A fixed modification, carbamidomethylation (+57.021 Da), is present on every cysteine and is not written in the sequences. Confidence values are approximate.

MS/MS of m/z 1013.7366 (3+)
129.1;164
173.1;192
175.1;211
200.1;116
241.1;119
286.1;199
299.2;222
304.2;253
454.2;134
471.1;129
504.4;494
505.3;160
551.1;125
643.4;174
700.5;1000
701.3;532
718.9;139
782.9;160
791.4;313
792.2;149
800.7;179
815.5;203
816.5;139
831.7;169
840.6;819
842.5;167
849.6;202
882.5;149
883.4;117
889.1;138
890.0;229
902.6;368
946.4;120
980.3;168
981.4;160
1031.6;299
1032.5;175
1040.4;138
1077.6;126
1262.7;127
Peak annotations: -
Peptide: no confident match
Measured neutral mass: 3038.188 Da

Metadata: Biological source: Homo sapiens. Sample conditions: material: fresh frozen brain tissue; clinical group: glioblastoma multiforme. Mass spectrometer used: Orbitrap Fusion Lumos. Fragment masses are of low resolution, good to about 0.5 m/z.